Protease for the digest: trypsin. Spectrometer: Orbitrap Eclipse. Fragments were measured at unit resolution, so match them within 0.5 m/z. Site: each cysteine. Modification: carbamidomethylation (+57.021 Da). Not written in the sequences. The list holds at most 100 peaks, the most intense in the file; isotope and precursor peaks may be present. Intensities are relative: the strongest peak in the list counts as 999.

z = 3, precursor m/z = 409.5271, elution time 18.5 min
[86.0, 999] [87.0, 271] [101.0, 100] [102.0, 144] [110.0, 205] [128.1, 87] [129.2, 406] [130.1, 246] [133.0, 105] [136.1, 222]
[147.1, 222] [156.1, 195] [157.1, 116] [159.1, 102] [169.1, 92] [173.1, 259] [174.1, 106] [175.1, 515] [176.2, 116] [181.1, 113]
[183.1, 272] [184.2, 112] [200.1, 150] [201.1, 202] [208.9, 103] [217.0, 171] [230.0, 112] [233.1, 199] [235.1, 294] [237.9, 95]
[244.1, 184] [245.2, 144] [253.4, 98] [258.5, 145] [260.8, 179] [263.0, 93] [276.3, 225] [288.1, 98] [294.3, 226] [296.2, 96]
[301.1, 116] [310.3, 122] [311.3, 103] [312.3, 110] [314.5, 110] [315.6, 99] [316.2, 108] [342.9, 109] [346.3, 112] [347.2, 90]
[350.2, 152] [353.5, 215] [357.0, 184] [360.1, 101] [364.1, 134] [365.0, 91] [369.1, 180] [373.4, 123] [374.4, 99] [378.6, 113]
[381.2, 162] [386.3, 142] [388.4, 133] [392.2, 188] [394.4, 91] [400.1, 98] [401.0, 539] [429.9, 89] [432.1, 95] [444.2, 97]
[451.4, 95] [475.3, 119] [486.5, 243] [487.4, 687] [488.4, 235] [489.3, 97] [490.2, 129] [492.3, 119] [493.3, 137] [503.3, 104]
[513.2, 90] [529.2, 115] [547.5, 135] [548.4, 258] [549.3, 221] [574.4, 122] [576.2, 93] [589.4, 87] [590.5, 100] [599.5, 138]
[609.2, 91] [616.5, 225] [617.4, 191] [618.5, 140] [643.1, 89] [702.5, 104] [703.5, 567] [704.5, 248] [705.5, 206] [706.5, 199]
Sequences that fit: {"EAGEEVPDAGPR": 0.60}
Matched peaks: y1 at 175.1 | b2 at 201.1 | y4 at 400.1